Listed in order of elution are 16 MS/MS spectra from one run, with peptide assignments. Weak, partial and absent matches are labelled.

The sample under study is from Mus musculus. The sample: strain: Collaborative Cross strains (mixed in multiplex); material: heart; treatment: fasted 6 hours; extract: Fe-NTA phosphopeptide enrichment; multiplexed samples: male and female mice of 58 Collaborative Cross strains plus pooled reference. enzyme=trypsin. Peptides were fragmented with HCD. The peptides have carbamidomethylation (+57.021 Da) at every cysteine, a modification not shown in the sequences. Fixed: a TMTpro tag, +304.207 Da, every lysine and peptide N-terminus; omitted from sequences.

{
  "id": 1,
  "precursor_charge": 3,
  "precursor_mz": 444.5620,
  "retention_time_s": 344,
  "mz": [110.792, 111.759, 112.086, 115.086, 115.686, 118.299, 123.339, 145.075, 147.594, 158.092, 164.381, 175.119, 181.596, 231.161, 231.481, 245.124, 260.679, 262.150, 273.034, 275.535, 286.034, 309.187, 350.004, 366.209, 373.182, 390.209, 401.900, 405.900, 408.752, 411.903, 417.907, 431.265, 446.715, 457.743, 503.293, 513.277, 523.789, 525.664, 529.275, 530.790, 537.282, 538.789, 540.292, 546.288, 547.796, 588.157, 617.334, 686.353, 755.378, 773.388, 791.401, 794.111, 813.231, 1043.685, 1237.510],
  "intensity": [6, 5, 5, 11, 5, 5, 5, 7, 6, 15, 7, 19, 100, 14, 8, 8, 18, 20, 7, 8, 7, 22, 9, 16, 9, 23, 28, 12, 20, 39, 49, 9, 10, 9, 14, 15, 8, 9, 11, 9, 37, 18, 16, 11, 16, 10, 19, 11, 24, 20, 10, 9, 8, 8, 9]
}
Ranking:
1. RSS(+79.97)NLQSR, 0.85
2. RS(+79.97)SNLQSR, 0.10
These differ only in where the modification sits.
Modified residues: phosphorylation on S3 | Calculated mass: 1330.6679 Da | Error: -2.8 ppm | Taxon: Mus musculus | Measured neutral mass: 1330.664 Da | Order not fixed by the main ion series: S2-S3
Fragment ions for the leading candidate: 112.086 (immonium R-NH3); 158.092 (y1-NH3); 175.119 (y1); 231.161 (b1++); 245.124 (y2-NH3); 262.150 (y2); 309.187 (b3-H3PO4++); 366.209 (b4-H3PO4++); 373.182 (y3-NH3); 390.209 (y3); 411.903 (p-H3PO4+++); 503.293 (y4); 617.334 (y5); 686.353 (y6-H3PO4); 773.388 (y7-H3PO4)

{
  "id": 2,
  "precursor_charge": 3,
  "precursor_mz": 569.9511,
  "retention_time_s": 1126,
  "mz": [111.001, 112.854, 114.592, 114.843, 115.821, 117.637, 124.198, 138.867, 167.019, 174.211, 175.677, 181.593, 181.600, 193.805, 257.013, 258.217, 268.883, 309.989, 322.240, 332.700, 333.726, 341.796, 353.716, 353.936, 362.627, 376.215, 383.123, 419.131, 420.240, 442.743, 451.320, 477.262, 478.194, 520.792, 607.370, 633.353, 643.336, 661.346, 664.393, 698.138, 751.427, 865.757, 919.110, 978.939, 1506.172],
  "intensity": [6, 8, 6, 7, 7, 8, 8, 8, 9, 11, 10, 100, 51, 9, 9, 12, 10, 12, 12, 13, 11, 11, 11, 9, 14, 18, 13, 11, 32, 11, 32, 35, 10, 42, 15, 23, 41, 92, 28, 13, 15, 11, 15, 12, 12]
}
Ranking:
1. DGPSPTSGSS(+79.97)K, 0.55
2. DGPSPTSGS(+79.97)SK, 0.40
These differ only in where the modification sits.
Taxon: Mus musculus | Measured neutral mass: 1706.831 Da
Fragment ions for the leading candidate: 332.700 (y4-H3PO4++); 376.215 (y5-H3PO4++); 420.240 (b1); 451.320 (y1); 477.262 (b2); 607.370 (y3-H3PO4); 633.353 (a4); 643.336 (b4-H2O); 661.346 (b4); 664.393 (y4-H3PO4); 751.427 (y5-H3PO4)

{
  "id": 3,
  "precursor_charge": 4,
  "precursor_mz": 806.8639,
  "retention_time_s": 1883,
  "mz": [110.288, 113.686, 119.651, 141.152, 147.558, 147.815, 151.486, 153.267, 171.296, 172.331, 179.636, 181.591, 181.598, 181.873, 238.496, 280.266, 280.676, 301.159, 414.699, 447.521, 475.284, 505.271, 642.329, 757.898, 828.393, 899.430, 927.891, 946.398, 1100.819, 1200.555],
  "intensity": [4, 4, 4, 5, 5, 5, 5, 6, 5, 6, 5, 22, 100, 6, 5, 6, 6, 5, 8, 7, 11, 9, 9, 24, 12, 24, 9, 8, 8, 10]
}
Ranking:
1. TS(+79.97)PADHGGSVGSESGGSAVDSVAGEHSVSGR, 0.40
2. T(+79.97)SPADHGGSVGSESGGSAVDSVAGEHSVSGR, 0.05
These differ only in where the modification sits.
Measured neutral mass: 3223.426 Da
Fragment ions for the leading candidate: 301.159 (y3-H2O); 414.699 (y8++); 475.284 (b2-H3PO4); 505.271 (y5); 642.329 (y6); 828.393 (y8); 899.430 (y9); 927.891 (b17++); 1200.555 (y12)

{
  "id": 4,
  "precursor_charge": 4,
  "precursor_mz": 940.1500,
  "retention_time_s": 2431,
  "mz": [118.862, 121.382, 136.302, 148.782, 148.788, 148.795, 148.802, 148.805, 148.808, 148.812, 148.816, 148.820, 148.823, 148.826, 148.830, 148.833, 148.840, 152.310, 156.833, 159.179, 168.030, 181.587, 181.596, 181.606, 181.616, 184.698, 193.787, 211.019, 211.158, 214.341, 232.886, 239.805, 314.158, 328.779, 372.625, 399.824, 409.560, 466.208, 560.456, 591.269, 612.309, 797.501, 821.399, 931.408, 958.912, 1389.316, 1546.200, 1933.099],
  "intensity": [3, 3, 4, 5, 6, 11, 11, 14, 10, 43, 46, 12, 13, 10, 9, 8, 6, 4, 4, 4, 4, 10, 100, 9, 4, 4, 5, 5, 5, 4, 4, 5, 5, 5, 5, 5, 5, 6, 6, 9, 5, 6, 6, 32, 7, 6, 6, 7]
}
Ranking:
1. EAEGEGNTGSDHQS(+79.97)TELDGTQDAIPAGDESEAR, 0.15
2. EAEGEGNTGS(+79.97)DHQSTELDGTQDAIPAGDESEAR, 0.15
3. EAEGEGNT(+79.97)GSDHQSTELDGTQDAIPAGDESEAR, 0.10
4. EAEGEGNTGSDHQST(+79.97)ELDGTQDAIPAGDESEAR, 0.05
These differ only in where the modification sits.
Measured neutral mass: 3756.571 Da
Fragment ions for the leading candidate: 466.208 (y9++); 591.269 (y5); 931.408 (y9)

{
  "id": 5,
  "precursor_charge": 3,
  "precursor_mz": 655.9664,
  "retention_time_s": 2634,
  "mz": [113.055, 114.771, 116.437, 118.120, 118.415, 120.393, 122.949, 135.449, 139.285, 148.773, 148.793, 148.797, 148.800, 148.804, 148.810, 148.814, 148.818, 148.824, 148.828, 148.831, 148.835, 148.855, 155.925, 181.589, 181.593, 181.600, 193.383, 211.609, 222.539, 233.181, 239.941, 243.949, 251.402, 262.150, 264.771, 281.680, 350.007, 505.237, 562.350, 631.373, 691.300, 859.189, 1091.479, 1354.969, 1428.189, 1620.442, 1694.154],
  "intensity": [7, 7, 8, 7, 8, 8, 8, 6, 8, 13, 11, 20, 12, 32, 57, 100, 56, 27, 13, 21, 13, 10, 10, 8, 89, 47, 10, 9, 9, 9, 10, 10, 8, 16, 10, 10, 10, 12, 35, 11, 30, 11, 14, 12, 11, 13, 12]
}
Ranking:
1. SGLSQS(+79.97)MSIDAQDSR, 0.45
2. SGLSQSMS(+79.97)IDAQDSR, 0.40
3. SGLS(+79.97)QSMSIDAQDSR, 0.05
These differ only in where the modification sits.
Taxon: Mus musculus | Measured neutral mass: 1964.877 Da
Fragment ions for the leading candidate: 262.150 (y2); 505.237 (y4); 562.350 (b3); 631.373 (b4-H2O); 691.300 (y6); 1091.479 (y10-H3PO4)

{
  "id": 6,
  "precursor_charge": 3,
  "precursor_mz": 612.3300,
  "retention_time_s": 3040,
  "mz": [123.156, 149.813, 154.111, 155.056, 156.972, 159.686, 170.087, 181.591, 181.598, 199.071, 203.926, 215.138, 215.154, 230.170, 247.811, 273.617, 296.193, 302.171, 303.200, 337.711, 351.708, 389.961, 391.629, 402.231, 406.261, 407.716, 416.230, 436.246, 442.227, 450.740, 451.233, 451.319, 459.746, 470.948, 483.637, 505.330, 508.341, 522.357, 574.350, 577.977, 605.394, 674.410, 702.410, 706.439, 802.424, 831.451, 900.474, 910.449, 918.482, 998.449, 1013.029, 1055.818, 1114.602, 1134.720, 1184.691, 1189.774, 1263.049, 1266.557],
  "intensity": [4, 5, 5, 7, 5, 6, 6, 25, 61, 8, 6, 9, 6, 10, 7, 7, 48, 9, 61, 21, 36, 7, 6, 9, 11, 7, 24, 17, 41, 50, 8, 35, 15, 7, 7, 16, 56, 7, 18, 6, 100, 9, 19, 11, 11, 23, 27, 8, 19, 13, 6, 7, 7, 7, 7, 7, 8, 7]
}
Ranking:
1. TVS(+79.97)QESLTPGK, 0.99
Modified residues: phosphorylation on S3 | Calculated mass: 1833.9734 Da | Error: -2.9 ppm | Taxon: Mus musculus | Measured neutral mass: 1833.968 Da | Order not fixed by the main ion series: S3-L7
Fragment ions: 302.171 (int. SLT); 303.200 (y3++); 406.261 (b1); 451.319 (y1); 505.330 (b2); 508.341 (y2); 574.350 (b3-H3PO4); 605.394 (y3); 702.410 (b4-H3PO4); 706.439 (y4); 831.451 (b5-H3PO4); 918.482 (b6-H3PO4); 998.449 (b6-H2O)

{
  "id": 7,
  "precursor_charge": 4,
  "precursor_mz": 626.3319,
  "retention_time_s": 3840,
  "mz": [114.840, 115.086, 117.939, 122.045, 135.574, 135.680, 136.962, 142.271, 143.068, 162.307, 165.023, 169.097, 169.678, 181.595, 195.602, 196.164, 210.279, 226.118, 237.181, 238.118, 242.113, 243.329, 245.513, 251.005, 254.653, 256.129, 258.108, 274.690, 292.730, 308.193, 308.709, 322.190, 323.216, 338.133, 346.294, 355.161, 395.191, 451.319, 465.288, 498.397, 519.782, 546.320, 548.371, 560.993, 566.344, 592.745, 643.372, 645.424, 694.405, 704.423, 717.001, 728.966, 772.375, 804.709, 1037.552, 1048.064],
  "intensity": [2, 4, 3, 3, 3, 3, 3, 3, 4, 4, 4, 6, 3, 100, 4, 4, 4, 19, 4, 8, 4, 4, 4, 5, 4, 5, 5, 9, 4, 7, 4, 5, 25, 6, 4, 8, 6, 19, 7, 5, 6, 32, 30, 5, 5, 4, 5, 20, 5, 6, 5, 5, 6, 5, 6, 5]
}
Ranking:
1. SAT(+79.97)PPPAEPASLPQEPPK, 0.80
2. S(+79.97)ATPPPAEPASLPQEPPK, 0.05
These differ only in where the modification sits.
Taxon: Mus musculus | Measured neutral mass: 2501.298 Da
Fragment ions for the leading candidate: 238.118 (int. PAS-H2O); 256.129 (int. PAS); 274.690 (y2++); 323.216 (y3++); 355.161 (int. PQE); 395.191 (int. PPAE); 451.319 (y1); 546.320 (b3-H3PO4); 548.371 (y2); 643.372 (b4-H3PO4); 645.424 (y3); 1037.552 (b8-H3PO4)

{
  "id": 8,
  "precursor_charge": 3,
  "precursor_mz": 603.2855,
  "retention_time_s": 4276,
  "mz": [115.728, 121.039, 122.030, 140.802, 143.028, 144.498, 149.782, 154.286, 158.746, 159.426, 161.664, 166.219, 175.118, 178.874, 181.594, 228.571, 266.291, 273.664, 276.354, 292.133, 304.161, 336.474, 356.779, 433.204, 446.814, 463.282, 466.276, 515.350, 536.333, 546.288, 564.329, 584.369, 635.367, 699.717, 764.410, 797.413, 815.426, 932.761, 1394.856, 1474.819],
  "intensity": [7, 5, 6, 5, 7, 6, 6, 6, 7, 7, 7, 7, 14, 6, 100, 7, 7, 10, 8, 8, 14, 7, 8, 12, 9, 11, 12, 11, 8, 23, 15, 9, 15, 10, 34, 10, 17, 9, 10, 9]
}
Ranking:
1. TGTAEMSS(+79.97)ILEER, 0.50
2. TGTAEMS(+79.97)SILEER, 0.50
These differ only in where the modification sits.
Taxon: Mus musculus | Measured neutral mass: 1806.835 Da
Fragment ions for the leading candidate: 175.118 (y1); 304.161 (y2); 433.204 (y3); 463.282 (b2); 536.333 (a3); 546.288 (y4); 564.329 (b3); 635.367 (b4); 764.410 (b5); 815.426 (y7-H3PO4)

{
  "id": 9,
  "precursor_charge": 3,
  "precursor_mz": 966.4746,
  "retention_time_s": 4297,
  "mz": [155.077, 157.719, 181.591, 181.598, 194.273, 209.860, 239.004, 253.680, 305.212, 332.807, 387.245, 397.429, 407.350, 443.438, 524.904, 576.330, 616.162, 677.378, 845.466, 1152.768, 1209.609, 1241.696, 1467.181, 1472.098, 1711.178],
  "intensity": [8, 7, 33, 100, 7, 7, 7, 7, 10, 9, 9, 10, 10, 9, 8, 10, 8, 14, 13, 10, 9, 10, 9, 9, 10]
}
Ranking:
1. AAETPAVASCWSGPQVS(+79.97)PEHK, 0.40
2. AAETPAVAS(+79.97)CWSGPQVSPEHK, 0.10
3. AAETPAVASCWS(+79.97)GPQVSPEHK, 0.10
These differ only in where the modification sits.
Measured neutral mass: 2896.402 Da
Fragment ions for the leading candidate: 305.212 (whole tag); 576.330 (b3); 677.378 (b4); 845.466 (b6)

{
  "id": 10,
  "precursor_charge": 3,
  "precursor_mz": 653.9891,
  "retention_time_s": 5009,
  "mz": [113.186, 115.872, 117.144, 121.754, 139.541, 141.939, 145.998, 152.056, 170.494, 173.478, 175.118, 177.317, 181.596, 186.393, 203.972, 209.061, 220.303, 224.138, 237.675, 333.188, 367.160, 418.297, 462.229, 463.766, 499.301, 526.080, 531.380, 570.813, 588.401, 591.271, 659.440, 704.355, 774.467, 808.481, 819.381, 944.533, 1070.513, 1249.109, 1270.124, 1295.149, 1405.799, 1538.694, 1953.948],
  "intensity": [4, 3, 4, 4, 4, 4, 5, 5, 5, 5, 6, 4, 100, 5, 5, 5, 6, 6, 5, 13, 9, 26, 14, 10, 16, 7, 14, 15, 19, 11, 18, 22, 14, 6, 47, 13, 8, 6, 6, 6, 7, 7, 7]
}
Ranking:
1. ILGADTS(+79.97)VDLEETGR, 0.55
2. ILGADT(+79.97)SVDLEETGR, 0.40
These differ only in where the modification sits.
Taxon: Mus musculus | Measured neutral mass: 1958.945 Da
Fragment ions for the leading candidate: 175.118 (y1); 333.188 (y3); 418.297 (b1); 462.229 (y4); 531.380 (b2); 588.401 (b3); 591.271 (y5); 659.440 (b4); 704.355 (y6); 774.467 (b5); 819.381 (y7); 944.533 (b7-H3PO4)

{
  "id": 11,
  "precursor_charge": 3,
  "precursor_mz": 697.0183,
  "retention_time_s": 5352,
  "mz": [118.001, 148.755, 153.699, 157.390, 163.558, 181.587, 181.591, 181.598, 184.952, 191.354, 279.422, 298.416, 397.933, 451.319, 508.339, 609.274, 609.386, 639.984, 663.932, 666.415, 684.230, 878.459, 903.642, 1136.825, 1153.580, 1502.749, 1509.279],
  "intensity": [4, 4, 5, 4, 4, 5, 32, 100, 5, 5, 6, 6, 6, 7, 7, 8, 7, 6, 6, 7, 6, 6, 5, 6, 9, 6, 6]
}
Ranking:
1. LTFDSSFS(+79.97)PNTGK, 0.45
2. LTFDS(+79.97)SFSPNTGK, 0.25
3. LTFDSS(+79.97)FSPNTGK, 0.15
These differ only in where the modification sits.
Taxon: Mus musculus | Measured neutral mass: 2088.033 Da
Fragment ions for the leading candidate: 451.319 (y1); 508.339 (y2); 609.386 (y3); 666.415 (b3)

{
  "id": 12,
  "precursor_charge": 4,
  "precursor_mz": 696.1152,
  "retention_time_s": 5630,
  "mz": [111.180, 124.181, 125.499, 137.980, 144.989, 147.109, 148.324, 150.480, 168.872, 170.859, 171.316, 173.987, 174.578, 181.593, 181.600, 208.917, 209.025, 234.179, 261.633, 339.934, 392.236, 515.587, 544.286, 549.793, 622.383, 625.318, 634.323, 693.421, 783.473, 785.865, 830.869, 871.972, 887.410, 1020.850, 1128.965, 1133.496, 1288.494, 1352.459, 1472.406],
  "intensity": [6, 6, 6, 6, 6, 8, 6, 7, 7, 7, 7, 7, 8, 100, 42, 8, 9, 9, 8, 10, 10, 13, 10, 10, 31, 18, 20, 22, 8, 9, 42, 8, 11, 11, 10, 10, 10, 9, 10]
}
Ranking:
1. IHLDCPGST(+79.97)PDTIVVVAGNK, 0.40
2. IHLDCPGS(+79.97)TPDTIVVVAGNK, 0.20
These differ only in where the modification sits.
Measured neutral mass: 2780.432 Da
Fragment ions for the leading candidate: 392.236 (b4++); 622.383 (y3); 634.323 (b9-H3PO4++); 693.421 (y4); 783.473 (b4); 830.869 (b12-H2O++); 887.410 (b13-H2O++)

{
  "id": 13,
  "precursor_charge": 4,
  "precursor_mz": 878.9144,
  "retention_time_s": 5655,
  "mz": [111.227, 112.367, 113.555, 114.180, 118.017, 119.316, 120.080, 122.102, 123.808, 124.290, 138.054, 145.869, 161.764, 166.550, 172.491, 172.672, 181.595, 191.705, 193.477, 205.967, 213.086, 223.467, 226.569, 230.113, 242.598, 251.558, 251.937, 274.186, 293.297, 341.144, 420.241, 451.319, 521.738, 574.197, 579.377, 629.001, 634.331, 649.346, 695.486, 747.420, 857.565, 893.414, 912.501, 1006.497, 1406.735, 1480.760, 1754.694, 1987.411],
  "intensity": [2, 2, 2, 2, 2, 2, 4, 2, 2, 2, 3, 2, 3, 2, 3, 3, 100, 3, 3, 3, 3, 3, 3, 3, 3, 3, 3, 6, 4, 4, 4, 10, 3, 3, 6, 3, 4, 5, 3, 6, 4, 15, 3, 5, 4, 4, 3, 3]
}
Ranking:
1. ATGDEDLQTENS(+79.97)PDQETFLEESLQK, 0.30
2. ATGDEDLQTENSPDQETFLEES(+79.97)LQK, 0.20
These differ only in where the modification sits.
Measured neutral mass: 3511.628 Da
Fragment ions for the leading candidate: 120.080 (immonium F); 451.319 (y1); 579.377 (y2); 649.346 (b4); 893.414 (b6); 1006.497 (b7)

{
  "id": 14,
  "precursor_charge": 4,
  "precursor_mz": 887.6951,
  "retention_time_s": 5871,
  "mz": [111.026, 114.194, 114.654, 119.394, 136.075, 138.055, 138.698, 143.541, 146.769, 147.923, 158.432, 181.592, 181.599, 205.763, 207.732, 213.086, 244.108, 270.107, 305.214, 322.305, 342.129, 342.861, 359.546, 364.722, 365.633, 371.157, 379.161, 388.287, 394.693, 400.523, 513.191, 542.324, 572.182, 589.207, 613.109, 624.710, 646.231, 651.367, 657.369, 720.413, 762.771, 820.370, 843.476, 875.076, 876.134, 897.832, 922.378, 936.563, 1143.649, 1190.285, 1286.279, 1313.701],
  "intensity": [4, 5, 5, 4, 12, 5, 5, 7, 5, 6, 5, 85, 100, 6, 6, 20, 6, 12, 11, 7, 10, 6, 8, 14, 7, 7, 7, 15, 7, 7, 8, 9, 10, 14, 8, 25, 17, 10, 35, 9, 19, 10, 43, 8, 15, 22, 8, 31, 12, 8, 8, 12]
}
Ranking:
1. RT(+79.97)PSLLEQEVKPSTELEYLGPDEND, 0.45
2. RTPS(+79.97)LLEQEVKPSTELEYLGPDEND, 0.45
These differ only in where the modification sits.
Taxon: Mus musculus | Measured neutral mass: 3546.751 Da
Fragment ions for the leading candidate: 136.075 (immonium Y); 270.107 (int. GPD); 305.214 (whole tag); 342.129 (int. PDE); 364.722 (b4-H3PO4++); 542.324 (b7-H3PO4++); 572.182 (y5-NH3); 589.207 (y5); 646.231 (y6); 657.369 (b11+++); 720.413 (b10-H3PO4++); 876.134 (b17+++); 922.378 (y8); 936.563 (b11-H3PO4++); 1143.649 (b15-H3PO4++); 1313.701 (b17++)

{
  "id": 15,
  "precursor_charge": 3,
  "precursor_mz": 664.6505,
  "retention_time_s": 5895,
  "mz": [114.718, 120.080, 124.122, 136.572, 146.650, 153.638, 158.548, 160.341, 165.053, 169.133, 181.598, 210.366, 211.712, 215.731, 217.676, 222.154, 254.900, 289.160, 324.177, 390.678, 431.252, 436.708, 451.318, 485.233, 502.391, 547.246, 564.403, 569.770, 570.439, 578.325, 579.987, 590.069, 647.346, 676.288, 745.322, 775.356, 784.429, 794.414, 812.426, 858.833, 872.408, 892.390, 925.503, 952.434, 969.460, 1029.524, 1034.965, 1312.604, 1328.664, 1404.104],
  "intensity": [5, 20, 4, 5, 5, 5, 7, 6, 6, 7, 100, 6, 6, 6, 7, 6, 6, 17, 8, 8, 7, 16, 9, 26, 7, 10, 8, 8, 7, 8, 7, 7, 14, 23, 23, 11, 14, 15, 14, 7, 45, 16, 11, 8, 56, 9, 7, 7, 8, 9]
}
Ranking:
1. GS(+79.97)FSFLPPVEEENR, 0.99
Modified residues: phosphorylation on S2 | Calculated mass: 1990.9362 Da | Error: -3.3 ppm | Taxon: Mus musculus | Measured neutral mass: 1990.930 Da | Order not fixed by the main ion series: G1-L6, N13-R14
Fragment ions: 120.080 (immonium F); 136.572 (y2-NH3++); 289.160 (y2); 431.252 (b2-H3PO4); 436.708 (y7++); 485.233 (y8++); 547.246 (y4); 578.325 (b3-H3PO4); 676.288 (y5); 745.322 (b4-H2O); 775.356 (y6); 812.426 (b5-H3PO4); 872.408 (y7); 892.390 (b5-H2O); 925.503 (b6-H3PO4); 952.434 (y8-NH3); 969.460 (y8)

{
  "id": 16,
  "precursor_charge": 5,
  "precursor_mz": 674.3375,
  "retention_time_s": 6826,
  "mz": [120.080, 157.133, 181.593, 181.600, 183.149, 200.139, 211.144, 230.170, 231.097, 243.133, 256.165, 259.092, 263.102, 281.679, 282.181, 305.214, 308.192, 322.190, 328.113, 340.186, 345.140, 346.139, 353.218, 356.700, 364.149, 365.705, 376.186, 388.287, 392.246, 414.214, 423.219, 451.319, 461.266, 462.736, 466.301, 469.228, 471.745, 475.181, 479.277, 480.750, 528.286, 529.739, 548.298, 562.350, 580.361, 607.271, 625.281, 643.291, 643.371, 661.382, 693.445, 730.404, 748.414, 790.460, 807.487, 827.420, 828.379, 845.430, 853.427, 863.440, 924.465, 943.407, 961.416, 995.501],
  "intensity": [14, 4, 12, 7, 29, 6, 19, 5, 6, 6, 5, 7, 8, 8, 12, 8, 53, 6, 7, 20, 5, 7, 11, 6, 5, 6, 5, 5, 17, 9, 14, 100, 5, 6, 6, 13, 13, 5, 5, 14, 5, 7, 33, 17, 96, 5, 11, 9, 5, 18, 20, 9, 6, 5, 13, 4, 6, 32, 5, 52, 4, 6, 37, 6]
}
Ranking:
1. SSS(+79.97)LSDPLEESSPIAAIFDTENLEK, 0.80
2. SS(+79.97)SLSDPLEESSPIAAIFDTENLEK, 0.05
These differ only in where the modification sits.
Taxon: Mus musculus | Measured neutral mass: 3366.651 Da
Fragment ions for the leading candidate: 120.080 (immonium F); 183.149 (int. PL-CO); 211.144 (int. PL); 231.097 (int. TE); 243.133 (int. LE); 256.165 (int. IAA); 259.092 (int. EE); 263.102 (int. FD); 281.679 (y2-H2O++); 282.181 (int. PIA); 305.214 (whole tag); 340.186 (int. PLE); 345.140 (int. TEN); 346.139 (int. FDT-H2O); 353.218 (int. PIAA); 364.149 (int. FDT); 376.186 (int. IFD); 392.246 (b1); 451.319 (y1); 461.266 (b2-H2O); 466.301 (int. PIAAI); 469.228 (int. PLEE); 479.277 (b2); 548.298 (b3-H3PO4); 562.350 (y2-H2O); 580.361 (y2); 643.291 (int. PLEESS); 661.382 (b4-H3PO4); 693.445 (y3); 748.414 (b5-H3PO4); 790.460 (y4-NH3); 807.487 (y4); 828.379 (b5-H2O); 863.440 (b6-H3PO4); 943.407 (b6-H2O); 961.416 (b6)